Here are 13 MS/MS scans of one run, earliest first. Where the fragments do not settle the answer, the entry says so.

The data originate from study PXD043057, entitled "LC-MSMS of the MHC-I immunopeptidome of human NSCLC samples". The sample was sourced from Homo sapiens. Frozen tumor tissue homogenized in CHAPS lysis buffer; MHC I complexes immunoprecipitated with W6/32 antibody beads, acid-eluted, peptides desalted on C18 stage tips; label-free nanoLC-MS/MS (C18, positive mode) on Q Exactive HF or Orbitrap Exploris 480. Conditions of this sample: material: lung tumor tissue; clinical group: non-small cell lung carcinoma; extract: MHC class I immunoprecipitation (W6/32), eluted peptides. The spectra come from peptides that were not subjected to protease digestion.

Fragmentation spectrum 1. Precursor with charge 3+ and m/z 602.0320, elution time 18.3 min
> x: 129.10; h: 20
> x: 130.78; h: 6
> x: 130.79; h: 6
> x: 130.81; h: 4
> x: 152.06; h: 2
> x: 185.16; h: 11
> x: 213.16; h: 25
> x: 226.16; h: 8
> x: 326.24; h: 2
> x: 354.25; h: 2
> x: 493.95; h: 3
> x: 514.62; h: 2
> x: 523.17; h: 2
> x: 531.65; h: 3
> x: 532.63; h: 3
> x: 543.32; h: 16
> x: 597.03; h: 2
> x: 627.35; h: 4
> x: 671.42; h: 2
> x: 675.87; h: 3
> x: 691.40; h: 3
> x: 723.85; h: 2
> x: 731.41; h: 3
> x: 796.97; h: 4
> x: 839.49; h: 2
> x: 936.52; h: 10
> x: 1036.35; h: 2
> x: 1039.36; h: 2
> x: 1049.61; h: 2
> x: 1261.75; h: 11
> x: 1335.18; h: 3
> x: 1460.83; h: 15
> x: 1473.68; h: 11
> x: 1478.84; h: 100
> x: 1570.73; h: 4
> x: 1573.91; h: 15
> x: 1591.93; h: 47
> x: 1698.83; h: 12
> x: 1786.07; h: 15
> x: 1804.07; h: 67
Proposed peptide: VLLPKKTESHKPGKNK
Chance of being right: 90%
Formula: C81H142N24O22 | Mass error: +0.6 ppm | Bonds covered: 6 of 15 | Measured neutral mass: 1803.074 Da | Stretches of unproven order: V1-L2, K6-H10, P12-K16
Ions assigned: 543.32 -> y(5); 671.42 -> y(6) +K; 627.35 -> y(11)++; 691.40 -> y(12)++ +K; 1478.84 -> y(13) +P; 1591.93 -> y(14) +L; 213.16 -> b(2) +VL; 326.24 -> b(3) +L; 1261.75 -> b(11); 129.10 -> y(1)-H2O; 1460.83 -> y(13)-H2O; 731.41 -> y(13)-NH3++; 1573.91 -> y(14)-H2O; 185.16 -> a(2); 1804.07 -> prec; 226.16 -> internal-PK; 354.25 -> internal-PKK

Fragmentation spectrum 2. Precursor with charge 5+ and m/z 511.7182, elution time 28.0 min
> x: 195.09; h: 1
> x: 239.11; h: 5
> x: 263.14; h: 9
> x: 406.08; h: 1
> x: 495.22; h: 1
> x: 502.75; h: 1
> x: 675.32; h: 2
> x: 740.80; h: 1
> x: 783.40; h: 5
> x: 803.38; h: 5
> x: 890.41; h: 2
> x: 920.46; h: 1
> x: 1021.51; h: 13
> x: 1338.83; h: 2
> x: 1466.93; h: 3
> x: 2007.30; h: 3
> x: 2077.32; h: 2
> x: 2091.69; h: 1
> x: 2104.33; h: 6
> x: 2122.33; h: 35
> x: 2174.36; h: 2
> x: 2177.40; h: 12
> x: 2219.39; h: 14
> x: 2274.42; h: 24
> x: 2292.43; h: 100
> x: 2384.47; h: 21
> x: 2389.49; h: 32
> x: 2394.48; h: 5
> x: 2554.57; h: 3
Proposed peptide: AVGKNKRLTKGGKKGAKKKVVDPF
Chance of being right: 90%
Formula: C115H204N36O29 | Mass error: -1.9 ppm | Bonds covered: 6 of 23 | Measured neutral mass: 2553.555 Da | Stretches of unproven order: A1-V2, G3-K13, G15-V21
Ions assigned: 263.14 -> y(2) +PF; 2384.47 -> y(22); 1338.83 -> b(13); 1466.93 -> b(14) +K; 2177.40 -> b(21); 2292.43 -> b(22) +D; 2389.49 -> b(23) +P; 2274.42 -> b(22)-H2O; 2554.57 -> prec
Further peaks fit a co-eluting peptide: THAEVHQSL [z=2] - 239.11 -> b(2); 675.32 -> b(6); 783.40 -> y(7); 803.38 -> b(7); 890.41 -> b(8); 920.46 -> y(8)

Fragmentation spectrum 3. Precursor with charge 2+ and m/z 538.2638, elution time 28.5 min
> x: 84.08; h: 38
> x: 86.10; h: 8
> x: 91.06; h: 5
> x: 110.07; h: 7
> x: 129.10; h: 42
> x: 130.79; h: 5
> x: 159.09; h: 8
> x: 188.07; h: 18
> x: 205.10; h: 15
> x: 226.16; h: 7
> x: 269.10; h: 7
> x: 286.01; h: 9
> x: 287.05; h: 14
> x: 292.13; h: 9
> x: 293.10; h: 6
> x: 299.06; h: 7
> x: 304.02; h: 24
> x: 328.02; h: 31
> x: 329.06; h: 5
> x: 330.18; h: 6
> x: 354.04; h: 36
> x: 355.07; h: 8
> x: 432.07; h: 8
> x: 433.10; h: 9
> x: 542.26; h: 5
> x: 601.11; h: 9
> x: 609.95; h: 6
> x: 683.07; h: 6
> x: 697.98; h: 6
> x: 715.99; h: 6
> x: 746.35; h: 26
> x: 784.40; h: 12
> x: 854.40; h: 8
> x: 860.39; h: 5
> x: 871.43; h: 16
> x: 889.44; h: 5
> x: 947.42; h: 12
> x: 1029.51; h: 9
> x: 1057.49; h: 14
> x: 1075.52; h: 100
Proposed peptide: KSNPKNDSW
Chance of being right: 99%
Formula: C46H70N14O16 | Mass error: +3.4 ppm | Bonds covered: 5 of 8 | Measured neutral mass: 1074.513 Da | Stretches of unproven order: P4-D7
Ions assigned: 205.10 -> y(1) +W; 292.13 -> y(2) +S; 746.35 -> y(6); 860.39 -> y(7) +N; 947.42 -> y(8) +S; 330.18 -> b(3) +KSN; 784.40 -> b(7); 871.43 -> b(8) +S; 854.40 -> b(8)-NH3; 1075.52 -> prec; 542.26 -> internal-PKNDS; 84.08 -> K-NH3 immonium; 159.09 -> W immonium

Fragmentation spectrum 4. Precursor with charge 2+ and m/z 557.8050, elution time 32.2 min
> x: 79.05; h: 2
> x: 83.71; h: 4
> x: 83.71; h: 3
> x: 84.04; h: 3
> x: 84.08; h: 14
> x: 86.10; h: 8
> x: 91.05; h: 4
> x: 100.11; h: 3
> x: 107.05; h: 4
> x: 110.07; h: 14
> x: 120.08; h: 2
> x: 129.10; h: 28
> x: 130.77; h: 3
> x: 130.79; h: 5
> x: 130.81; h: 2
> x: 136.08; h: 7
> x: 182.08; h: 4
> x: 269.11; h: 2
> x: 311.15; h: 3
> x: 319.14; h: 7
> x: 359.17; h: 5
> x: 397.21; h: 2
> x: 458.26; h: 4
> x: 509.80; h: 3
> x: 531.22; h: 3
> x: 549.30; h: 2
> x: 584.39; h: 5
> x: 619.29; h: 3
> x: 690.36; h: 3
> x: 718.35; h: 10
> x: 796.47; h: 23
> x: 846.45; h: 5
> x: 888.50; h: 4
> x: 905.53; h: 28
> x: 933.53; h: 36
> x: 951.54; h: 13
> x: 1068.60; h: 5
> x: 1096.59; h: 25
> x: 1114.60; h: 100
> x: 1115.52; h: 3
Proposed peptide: KVRSIPDHY
Chance of being right: 90%
Formula: C50H79N15O14 | Mass error: +2.1 ppm | Bonds covered: 3 of 8 | Measured neutral mass: 1113.595 Da | Stretches of unproven order: K1-I5, P6-D7
Ions assigned: 182.08 -> y(1) +Y; 319.14 -> y(2) +H; 531.22 -> y(4) +PD; 584.39 -> b(5); 796.47 -> b(7) +PD; 933.53 -> b(8) +H; 458.26 -> b(8)-H2O++; 905.53 -> a(8); 1114.60 -> prec; 84.08 -> K-NH3 immonium; 86.10 -> L/I immonium; 110.07 -> H immonium; 136.08 -> Y immonium

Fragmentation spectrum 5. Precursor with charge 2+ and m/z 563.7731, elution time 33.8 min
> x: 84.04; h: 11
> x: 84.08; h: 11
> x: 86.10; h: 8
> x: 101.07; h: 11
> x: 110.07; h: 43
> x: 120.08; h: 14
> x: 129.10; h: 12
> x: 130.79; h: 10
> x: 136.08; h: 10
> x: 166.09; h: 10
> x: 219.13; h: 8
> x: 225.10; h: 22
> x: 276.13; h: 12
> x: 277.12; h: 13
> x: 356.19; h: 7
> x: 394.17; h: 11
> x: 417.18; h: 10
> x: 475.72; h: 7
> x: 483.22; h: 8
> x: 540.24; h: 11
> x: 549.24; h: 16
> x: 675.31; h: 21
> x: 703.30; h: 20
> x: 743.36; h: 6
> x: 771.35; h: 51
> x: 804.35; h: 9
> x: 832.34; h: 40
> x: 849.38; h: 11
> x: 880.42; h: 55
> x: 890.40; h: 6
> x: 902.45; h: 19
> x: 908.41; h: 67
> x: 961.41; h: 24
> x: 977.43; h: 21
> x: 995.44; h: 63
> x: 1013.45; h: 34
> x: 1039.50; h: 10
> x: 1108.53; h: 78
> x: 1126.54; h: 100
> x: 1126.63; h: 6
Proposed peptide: SHNRFEHSL
Chance of being right: 99%
Formula: C48H71N17O15 | Mass error: +0.1 ppm | Bonds covered: 5 of 8 | Measured neutral mass: 1125.532 Da | Stretches of unproven order: N3-E6
Ions assigned: 219.13 -> y(2) +SL; 356.19 -> y(3) +H; 902.45 -> y(7); 1039.50 -> y(8) +H; 225.10 -> b(2) +SH; 771.35 -> b(6); 908.41 -> b(7) +H; 995.44 -> b(8) +S; 890.40 -> b(7)-H2O; 977.43 -> b(8)-H2O; 743.36 -> a(6); 880.42 -> a(7); 1126.54 -> prec; 84.04 -> E-H2O immonium; 86.10 -> L/I immonium; 110.07 -> H immonium; 120.08 -> F immonium

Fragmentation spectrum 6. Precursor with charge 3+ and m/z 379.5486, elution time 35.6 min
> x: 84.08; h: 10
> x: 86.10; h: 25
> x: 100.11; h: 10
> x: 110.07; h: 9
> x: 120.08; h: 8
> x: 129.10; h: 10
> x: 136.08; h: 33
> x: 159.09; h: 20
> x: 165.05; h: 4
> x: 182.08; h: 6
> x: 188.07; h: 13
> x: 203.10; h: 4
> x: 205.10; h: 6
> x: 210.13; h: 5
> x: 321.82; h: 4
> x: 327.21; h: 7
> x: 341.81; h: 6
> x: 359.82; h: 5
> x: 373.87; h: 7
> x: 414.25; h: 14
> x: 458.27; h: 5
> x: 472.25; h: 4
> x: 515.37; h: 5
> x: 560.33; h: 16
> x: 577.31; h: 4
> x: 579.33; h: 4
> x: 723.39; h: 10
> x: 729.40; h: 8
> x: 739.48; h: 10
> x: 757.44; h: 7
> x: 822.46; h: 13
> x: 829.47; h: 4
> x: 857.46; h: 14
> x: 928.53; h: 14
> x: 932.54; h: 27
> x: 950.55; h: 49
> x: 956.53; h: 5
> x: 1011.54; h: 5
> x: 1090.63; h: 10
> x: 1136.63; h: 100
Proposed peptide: RVASYARKW
Chance of being right: 99%
Formula: C52H81N17O12 | Mass error: -1.0 ppm | Bonds covered: 4 of 8 | Measured neutral mass: 1135.624 Da | Stretches of unproven order: R1-A3, A6-K8
Ions assigned: 205.10 -> y(1) +W; 560.33 -> y(4) +ARK; 723.39 -> y(5) +Y; 327.21 -> b(3) +RVA; 414.25 -> b(4) +S; 577.31 -> b(5) +Y; 932.54 -> b(8) +ARK; 373.87 -> prec-NH3+++; 1136.63 -> prec; 84.08 -> K-NH3 immonium; 136.08 -> Y immonium; 159.09 -> W immonium

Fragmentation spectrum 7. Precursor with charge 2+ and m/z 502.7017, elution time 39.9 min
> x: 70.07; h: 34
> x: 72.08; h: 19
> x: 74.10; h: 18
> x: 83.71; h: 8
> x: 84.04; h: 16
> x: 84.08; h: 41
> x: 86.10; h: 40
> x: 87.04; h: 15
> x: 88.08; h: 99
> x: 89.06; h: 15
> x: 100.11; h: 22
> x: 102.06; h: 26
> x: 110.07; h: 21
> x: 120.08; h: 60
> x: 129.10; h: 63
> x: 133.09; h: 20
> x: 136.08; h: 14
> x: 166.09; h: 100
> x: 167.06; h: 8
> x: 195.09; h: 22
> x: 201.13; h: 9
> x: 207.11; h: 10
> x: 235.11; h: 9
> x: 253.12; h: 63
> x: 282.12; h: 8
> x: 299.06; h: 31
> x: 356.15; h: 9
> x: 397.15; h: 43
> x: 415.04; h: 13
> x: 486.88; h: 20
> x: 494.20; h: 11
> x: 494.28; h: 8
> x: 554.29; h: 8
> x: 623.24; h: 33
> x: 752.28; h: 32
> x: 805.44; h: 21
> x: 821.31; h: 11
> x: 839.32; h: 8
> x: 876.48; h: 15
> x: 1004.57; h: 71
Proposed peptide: GHSDPEESF
Chance of being right: 99%
Formula: C42H57N11O18 | Mass error: +0.5 ppm | Bonds covered: 7 of 8 | Measured neutral mass: 1003.389 Da | Stretches of unproven order: G1-H2
Ions assigned: 166.09 -> y(1) +F; 253.12 -> y(2) +S; 195.09 -> b(2) +GH; 282.12 -> b(3) +S; 397.15 -> b(4) +D; 494.20 -> b(5) +P; 623.24 -> b(6) +E; 752.28 -> b(7) +E; 839.32 -> b(8) +S; 235.11 -> y(2)-H2O; 821.31 -> b(8)-H2O; 356.15 -> internal-PEE; 70.07 -> P immonium; 84.04 -> E-H2O immonium; 102.06 -> E immonium; 110.07 -> H immonium; 120.08 -> F immonium

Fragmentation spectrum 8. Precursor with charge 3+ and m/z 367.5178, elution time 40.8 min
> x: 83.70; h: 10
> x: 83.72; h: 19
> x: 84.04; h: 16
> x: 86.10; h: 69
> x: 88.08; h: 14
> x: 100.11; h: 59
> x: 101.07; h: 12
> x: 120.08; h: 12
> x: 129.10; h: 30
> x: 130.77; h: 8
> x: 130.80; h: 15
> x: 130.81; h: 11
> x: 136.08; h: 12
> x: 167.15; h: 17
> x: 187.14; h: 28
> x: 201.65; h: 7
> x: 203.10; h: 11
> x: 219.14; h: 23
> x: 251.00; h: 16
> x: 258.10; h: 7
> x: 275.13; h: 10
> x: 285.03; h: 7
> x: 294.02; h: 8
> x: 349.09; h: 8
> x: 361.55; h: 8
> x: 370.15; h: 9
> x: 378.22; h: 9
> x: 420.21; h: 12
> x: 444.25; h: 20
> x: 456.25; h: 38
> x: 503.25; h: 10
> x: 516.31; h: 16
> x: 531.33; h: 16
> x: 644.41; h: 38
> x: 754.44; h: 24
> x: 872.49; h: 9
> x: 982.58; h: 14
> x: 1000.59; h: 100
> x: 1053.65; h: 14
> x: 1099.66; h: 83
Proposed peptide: HHQQLPHGF
Chance of being right: 60%
Measured neutral mass: 1099.532 Da
Ions assigned: 275.13 -> b(2) +HH; 84.04 -> Q-NH3 immonium; 86.10 -> L/I immonium; 101.07 -> Q immonium; 120.08 -> F immonium
Further peaks fit a co-eluting peptide: ARLDLERKV [z=3] - 456.25 -> b(4); 531.33 -> y(4); 644.41 -> y(5); 982.58 -> b(8)

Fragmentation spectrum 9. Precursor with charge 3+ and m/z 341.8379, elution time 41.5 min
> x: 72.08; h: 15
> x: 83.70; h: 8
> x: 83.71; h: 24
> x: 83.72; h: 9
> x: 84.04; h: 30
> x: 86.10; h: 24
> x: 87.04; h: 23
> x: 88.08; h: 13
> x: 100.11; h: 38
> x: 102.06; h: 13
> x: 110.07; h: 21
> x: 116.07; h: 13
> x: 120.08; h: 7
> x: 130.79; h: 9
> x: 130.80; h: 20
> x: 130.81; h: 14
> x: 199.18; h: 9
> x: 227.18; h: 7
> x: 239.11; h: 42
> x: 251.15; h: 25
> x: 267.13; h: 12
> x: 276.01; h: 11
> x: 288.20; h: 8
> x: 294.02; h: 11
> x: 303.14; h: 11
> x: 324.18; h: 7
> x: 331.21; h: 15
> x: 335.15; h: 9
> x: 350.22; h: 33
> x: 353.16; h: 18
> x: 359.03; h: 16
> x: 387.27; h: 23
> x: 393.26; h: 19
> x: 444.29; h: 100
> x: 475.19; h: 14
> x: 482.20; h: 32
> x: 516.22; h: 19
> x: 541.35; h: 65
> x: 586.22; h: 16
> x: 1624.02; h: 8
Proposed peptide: LHVAQGDHF
Chance of being right: 98%
Formula: C46H66N14O13 | Mass error: -1.5 ppm | Bonds covered: 4 of 8 | Measured neutral mass: 1022.492 Da | Stretches of unproven order: L1-H2, A4-Q5, G6-D7, H8-F9
Ions assigned: 303.14 -> y(2) +HF; 475.19 -> y(4) +GD; 251.15 -> b(2) +LH; 350.22 -> b(3) +V; 586.22 -> y(5)-NH3; 72.08 -> V immonium; 84.04 -> Q-NH3 immonium; 86.10 -> L/I immonium; 110.07 -> H immonium; 120.08 -> F immonium
Further peaks fit a co-eluting peptide: THNEPGVRL [z=3] - 239.11 -> b(2); 288.20 -> y(2); 353.16 -> b(3); 387.27 -> y(3); 444.29 -> y(4); 482.20 -> b(4); 541.35 -> y(5)

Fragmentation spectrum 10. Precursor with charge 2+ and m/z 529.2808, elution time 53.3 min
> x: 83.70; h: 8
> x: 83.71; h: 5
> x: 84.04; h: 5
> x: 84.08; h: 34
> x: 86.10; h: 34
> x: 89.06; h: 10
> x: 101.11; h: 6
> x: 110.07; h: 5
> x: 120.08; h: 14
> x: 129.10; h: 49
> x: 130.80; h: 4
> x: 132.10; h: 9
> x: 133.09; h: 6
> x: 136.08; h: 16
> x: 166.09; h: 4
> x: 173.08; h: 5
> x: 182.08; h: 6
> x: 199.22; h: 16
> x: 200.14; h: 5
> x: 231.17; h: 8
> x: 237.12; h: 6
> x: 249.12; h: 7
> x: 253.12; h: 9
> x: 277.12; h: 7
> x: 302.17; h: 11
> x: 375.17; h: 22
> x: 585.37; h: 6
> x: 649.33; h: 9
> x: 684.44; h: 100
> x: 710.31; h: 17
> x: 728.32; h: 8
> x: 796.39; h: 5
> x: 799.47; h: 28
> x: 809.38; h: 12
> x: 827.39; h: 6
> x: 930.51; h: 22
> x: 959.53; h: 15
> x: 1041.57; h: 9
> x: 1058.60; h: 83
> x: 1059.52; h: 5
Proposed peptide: THVSDTSVVL
Chance of being right: 55%
Runners-up: SHISDTSVVL (prob. 35%)
Another sequence also explains some of the peaks.
Measured neutral mass: 1056.547 Da
Ions assigned (best match): 132.10 -> y(1) +L; 231.17 -> y(2) +V; 728.32 -> b(7); 827.39 -> b(8) +V; 710.31 -> b(7)-H2O; 809.38 -> b(8)-H2O; 86.10 -> L/I immonium; 110.07 -> H immonium
Further peaks fit a co-eluting peptide: KMDPIISRV [z=2] - 375.17 -> b(3); 684.44 -> y(6); 799.47 -> y(7); 930.51 -> y(8)

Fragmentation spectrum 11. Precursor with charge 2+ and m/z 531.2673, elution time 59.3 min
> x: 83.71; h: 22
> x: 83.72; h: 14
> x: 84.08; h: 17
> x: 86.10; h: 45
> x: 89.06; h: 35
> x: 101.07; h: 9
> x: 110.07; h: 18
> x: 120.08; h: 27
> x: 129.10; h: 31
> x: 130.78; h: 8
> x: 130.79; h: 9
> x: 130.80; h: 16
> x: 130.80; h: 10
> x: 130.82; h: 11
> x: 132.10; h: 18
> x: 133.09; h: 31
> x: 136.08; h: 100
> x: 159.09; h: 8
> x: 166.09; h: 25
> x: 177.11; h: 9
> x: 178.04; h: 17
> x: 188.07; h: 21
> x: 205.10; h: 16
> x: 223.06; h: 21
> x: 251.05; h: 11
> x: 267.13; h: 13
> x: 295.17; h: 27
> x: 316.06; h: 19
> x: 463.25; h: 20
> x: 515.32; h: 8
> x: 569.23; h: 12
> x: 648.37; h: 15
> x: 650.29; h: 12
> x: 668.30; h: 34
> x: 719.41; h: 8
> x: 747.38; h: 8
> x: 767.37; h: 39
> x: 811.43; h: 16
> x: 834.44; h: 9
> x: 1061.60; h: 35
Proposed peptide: SHTQDVVYL
Chance of being right: 98%
Formula: C47H72N12O16 | Mass error: +1.1 ppm | Bonds covered: 4 of 8 | Measured neutral mass: 1060.520 Da | Stretches of unproven order: S1-D5
Ions assigned: 132.10 -> y(1) +L; 295.17 -> y(2) +Y; 569.23 -> b(5); 668.30 -> b(6) +V; 767.37 -> b(7) +V; 650.29 -> b(6)-H2O; 86.10 -> L/I immonium; 101.07 -> Q immonium; 110.07 -> H immonium; 136.08 -> Y immonium

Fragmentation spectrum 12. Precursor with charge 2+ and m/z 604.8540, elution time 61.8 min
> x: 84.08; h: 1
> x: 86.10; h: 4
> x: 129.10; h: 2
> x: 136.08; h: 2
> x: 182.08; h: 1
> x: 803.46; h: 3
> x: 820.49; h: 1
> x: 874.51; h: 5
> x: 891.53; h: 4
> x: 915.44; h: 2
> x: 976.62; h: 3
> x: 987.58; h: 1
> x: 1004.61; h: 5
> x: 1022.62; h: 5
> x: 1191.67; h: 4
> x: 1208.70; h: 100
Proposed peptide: RVRSHLAALW
Chance of being right: 90%
Formula: C55H89N19O12 | Mass error: -0.3 ppm | Bonds covered: 3 of 9 | Measured neutral mass: 1207.693 Da | Stretches of unproven order: R1-A7
Ions assigned: 820.49 -> b(7); 891.53 -> b(8) +A; 1004.61 -> b(9) +L; 803.46 -> b(7)-NH3; 874.51 -> b(8)-NH3; 987.58 -> b(9)-NH3; 976.62 -> a(9); 1208.70 -> prec; 86.10 -> L/I immonium

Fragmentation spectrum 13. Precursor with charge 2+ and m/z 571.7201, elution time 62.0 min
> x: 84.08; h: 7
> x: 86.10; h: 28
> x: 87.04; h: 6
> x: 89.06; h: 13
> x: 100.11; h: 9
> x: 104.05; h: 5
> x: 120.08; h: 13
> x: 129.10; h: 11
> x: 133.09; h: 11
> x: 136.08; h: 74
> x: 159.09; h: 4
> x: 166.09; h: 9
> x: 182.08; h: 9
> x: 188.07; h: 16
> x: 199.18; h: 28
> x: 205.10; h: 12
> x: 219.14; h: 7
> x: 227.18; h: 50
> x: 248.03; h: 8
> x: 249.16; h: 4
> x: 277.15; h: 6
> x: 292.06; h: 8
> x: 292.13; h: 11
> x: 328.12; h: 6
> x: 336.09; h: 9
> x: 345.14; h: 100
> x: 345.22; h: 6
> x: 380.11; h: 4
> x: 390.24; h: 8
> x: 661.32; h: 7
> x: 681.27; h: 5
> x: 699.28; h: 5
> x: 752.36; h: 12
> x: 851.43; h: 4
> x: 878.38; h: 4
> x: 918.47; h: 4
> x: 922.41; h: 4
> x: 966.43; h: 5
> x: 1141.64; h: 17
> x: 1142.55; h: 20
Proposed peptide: EHAMETMM[+15.9949]F
Chance of being right: 45%
Runners-up: EHAMETM[+15.9949]MF (prob. 40%)
The peaks do not settle the modification site.
Measured neutral mass: 1141.426 Da
Ions assigned (best match): 166.09 -> y(1) +F; 699.28 -> b(6); 681.27 -> b(6)-H2O; 104.05 -> M immonium; 120.08 -> F immonium